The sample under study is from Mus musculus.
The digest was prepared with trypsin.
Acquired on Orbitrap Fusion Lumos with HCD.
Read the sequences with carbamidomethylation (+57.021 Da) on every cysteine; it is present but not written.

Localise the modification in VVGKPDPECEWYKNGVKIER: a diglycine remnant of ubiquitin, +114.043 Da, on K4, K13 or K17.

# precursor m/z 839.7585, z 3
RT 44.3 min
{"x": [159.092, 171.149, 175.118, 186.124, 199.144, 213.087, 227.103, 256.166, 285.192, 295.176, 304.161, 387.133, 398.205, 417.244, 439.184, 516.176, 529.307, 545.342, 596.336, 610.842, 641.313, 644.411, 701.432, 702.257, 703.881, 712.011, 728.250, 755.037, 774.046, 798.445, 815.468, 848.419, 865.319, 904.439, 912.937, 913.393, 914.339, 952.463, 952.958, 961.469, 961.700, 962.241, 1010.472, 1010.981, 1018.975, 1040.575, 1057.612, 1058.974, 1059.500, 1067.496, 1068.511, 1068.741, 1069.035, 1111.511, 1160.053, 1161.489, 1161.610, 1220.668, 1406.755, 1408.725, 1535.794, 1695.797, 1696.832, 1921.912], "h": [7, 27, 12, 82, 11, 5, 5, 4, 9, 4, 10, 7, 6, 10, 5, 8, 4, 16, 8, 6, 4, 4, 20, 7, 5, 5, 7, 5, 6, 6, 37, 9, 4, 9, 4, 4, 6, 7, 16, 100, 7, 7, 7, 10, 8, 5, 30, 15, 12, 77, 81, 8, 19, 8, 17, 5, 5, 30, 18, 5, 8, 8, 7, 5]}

The fragment evidence, y4 at 545.342, y5 at 644.411 and y6 at 701.432, agrees with K13 but not with K17. y14++ at 961.469, y8 at 1057.612 and y16++ at 1067.496 can be matched with the modification on K13, but not with it on K4. K13 carries the modification: VVGKPDPECEWYK(gg)NGVKIER.

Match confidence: confident
Labelled peaks:
imm W: 159.092
a2: 171.149
y1: 175.118
internal GK: 186.124
b2: 199.144
internal PD: 213.087
internal PE: 227.103
b3: 256.166
internal VGK: 285.192
y2: 304.161
internal PEC: 387.133
internal GKPD: 398.205
y3: 417.244
internal PDPE: 439.184
internal PECE: 516.176
y8++: 529.307
y4: 545.342
b6: 596.336
y9++: 610.842
y5: 644.411
y6: 701.432
internal PECEW: 702.257
y10++: 703.881
internal PDPECE: 728.250
y7-NH3: 798.445
y7: 815.468
y12++: 848.419
internal PECEWY: 865.319
y13-NH3++: 904.439
y13++: 912.937
y14-H2O++: 952.463
y14-NH3++: 952.958
y14++: 961.469
y15-NH3++: 1010.472
y15-NH3++ isotope: 1010.981
y15++: 1018.975
y8-NH3: 1040.575
y8: 1057.612
y16-NH3++: 1058.974
y16++: 1067.496
b10: 1111.511
y18++: 1160.053
y9: 1220.668
y10: 1406.755
y11: 1535.794
y12: 1695.797
y14: 1921.912